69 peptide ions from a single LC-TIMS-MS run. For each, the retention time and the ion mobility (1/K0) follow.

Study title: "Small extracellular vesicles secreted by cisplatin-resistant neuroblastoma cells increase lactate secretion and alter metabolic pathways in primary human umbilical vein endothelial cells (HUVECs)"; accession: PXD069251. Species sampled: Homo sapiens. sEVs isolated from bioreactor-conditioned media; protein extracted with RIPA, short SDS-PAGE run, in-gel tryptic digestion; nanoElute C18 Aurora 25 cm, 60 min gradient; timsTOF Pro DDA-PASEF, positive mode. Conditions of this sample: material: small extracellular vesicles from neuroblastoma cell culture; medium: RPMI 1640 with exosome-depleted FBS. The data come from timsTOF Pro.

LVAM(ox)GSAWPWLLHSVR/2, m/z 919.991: 43.4 min, 1/K0 1.186
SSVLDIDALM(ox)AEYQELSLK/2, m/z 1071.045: 53.6 min, 1/K0 1.209
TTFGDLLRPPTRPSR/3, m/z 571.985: 28.7 min, 1/K0 0.820
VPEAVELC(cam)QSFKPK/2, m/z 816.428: 27.2 min, 1/K0 1.126
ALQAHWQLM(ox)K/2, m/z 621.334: 19.9 min, 1/K0 0.951
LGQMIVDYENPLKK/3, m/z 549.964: 32.2 min, 1/K0 0.803
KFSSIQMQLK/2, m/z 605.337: 22.3 min, 1/K0 0.925
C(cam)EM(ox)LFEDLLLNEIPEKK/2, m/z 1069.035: 48.4 min, 1/K0 1.262
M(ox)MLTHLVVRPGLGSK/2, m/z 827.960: 25.5 min, 1/K0 1.111
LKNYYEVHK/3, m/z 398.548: 10.2 min, 1/K0 0.703
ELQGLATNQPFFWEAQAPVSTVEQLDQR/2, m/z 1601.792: 53.9 min, 1/K0 1.390
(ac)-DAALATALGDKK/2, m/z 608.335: 24.2 min, 1/K0 0.944
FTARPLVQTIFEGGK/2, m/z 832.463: 37.3 min, 1/K0 1.075
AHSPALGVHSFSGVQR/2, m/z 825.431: 17.8 min, 1/K0 1.060
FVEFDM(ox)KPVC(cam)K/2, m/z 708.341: 20.6 min, 1/K0 0.984
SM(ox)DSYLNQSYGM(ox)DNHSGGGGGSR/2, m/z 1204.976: 15.5 min, 1/K0 1.164
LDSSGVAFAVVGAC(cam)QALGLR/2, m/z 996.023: 51.0 min, 1/K0 1.300
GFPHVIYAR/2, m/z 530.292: 16.8 min, 1/K0 0.855
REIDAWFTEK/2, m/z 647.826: 27.9 min, 1/K0 0.929
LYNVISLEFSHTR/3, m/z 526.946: 36.7 min, 1/K0 0.831
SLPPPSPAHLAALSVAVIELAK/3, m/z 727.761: 55.1 min, 1/K0 1.002
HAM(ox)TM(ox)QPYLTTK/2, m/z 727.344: 11.7 min, 1/K0 0.985
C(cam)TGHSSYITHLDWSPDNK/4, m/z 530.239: 24.4 min, 1/K0 0.857
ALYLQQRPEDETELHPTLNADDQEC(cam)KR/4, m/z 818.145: 25.3 min, 1/K0 1.001
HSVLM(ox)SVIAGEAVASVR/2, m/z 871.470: 34.2 min, 1/K0 1.086
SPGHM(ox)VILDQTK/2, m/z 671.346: 12.7 min, 1/K0 0.953
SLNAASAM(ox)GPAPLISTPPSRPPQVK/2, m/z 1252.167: 29.6 min, 1/K0 1.268
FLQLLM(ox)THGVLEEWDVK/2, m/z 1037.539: 47.3 min, 1/K0 1.237
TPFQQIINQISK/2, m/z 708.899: 44.7 min, 1/K0 0.994
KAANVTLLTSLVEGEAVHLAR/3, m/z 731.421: 45.3 min, 1/K0 0.990
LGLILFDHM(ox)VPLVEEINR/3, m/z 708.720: 50.9 min, 1/K0 0.857
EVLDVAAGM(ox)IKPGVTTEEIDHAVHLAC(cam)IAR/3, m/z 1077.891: 42.5 min, 1/K0 1.136
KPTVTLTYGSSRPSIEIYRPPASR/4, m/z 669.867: 27.1 min, 1/K0 0.920
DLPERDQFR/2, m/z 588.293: 16.5 min, 1/K0 0.892
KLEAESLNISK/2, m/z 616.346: 18.4 min, 1/K0 0.922
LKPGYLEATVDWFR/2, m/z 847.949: 43.3 min, 1/K0 1.089
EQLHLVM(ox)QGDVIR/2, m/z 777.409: 25.0 min, 1/K0 1.034
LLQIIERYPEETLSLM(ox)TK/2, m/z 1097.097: 41.0 min, 1/K0 1.255
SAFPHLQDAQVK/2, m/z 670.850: 21.5 min, 1/K0 0.955
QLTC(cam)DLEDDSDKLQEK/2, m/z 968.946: 23.2 min, 1/K0 1.135
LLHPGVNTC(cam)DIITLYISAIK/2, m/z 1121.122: 53.8 min, 1/K0 1.260
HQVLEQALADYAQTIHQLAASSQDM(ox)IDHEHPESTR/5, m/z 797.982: 47.7 min, 1/K0 1.037
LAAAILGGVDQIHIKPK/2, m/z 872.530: 32.6 min, 1/K0 1.221
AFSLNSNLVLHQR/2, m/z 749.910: 30.7 min, 1/K0 1.057
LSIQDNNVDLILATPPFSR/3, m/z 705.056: 51.3 min, 1/K0 0.938
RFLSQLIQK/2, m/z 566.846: 24.3 min, 1/K0 0.885
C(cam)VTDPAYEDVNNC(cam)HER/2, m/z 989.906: 17.1 min, 1/K0 1.163
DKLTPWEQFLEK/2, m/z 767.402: 42.6 min, 1/K0 1.011
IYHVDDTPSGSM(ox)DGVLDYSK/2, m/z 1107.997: 26.9 min, 1/K0 1.208
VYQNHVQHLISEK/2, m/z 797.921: 13.6 min, 1/K0 1.051
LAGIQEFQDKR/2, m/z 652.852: 20.2 min, 1/K0 0.972
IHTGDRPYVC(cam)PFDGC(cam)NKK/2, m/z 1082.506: 15.7 min, 1/K0 1.141
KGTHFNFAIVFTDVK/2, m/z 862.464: 37.6 min, 1/K0 1.099
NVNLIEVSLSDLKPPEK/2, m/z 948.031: 44.3 min, 1/K0 1.192
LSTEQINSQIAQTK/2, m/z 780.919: 23.5 min, 1/K0 1.040
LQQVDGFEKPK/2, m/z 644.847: 15.7 min, 1/K0 0.962
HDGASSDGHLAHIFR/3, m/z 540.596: 15.0 min, 1/K0 0.867
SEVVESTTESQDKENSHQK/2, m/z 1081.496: 9.2 min, 1/K0 1.155
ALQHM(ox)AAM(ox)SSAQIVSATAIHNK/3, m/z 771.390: 18.6 min, 1/K0 1.037
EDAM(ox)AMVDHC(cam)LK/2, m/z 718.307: 20.1 min, 1/K0 0.995
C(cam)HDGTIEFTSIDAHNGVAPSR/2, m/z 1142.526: 24.4 min, 1/K0 1.258
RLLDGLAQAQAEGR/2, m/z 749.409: 23.7 min, 1/K0 1.012
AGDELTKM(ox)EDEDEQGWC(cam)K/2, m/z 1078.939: 20.5 min, 1/K0 1.139
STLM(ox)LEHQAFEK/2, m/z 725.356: 20.6 min, 1/K0 0.999
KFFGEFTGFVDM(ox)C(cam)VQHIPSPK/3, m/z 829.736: 42.2 min, 1/K0 1.032
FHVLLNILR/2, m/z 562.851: 38.5 min, 1/K0 0.894
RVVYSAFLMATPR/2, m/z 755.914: 33.4 min, 1/K0 1.048
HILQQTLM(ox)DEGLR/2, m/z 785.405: 25.6 min, 1/K0 1.039
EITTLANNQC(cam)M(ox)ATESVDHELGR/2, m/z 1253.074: 28.0 min, 1/K0 1.254